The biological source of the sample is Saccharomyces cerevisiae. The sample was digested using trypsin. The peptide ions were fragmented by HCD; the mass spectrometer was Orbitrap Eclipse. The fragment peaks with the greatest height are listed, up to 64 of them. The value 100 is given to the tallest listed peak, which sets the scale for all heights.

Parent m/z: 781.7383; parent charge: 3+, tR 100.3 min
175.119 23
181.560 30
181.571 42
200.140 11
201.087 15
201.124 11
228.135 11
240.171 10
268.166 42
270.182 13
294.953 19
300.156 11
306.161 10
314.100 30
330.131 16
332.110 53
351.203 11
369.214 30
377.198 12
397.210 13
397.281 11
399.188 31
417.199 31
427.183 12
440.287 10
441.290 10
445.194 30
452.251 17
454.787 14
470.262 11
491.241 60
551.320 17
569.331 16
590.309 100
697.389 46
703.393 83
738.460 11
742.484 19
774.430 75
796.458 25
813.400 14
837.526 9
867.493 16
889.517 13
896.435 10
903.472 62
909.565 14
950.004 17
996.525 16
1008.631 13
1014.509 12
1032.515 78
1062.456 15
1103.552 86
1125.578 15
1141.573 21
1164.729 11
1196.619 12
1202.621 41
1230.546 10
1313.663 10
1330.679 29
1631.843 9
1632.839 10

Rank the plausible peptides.
ESDIPK(+42.01)TTVQVAEEAIVNAMR
Certainty: confident

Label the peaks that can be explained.
175.119: y1, 200.140: int. VQ-CO, 201.087: int. AE, 201.124: int. TV, 228.135: int. VQ, 240.171: int. PK(+42.01)-CO, 268.166: int. PK(+42.01), 300.156: int. VAE, 306.161: y2, 314.100: b3-H2O, 330.131: int. AEE, 332.110: b3, 351.203: int. PK(+42.01)T-H2O, 369.214: int. PK(+42.01)T, 377.198: y3, 417.199: a4, 427.183: b4-H2O, 445.194: b4, 470.262: int. PK(+42.01)TT, 491.241: y4, 569.331: int. PK(+42.01)TTV, 590.309: y5, 697.389: int. PK(+42.01)TTVQ, 703.393: y6, 774.430: y7, 813.400: b7, 896.435: b8-H2O, 903.472: y8, 950.004: y17++, 1014.509: y9-H2O, 1032.515: y9, 1103.552: y10, 1141.573: b10, 1202.621: y11, 1313.663: y12-NH3, 1330.679: y12, 1631.843: y15, 1632.839: y15 iso1

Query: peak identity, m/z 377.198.
The ion y3 accounts for m/z 377.198: the last 3 residues (AMR), charge 1+.

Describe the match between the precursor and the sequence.
Computed m/z 781.7335, giving +6.1 ppm error.

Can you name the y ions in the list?
y1, y2, y3, y4, y5, y6, y7, y8, y9, y10, y11, y12, y15 and y17.

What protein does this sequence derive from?
Proteasome subunit beta type-7 (PRE4, P30657), residues 195 to 215.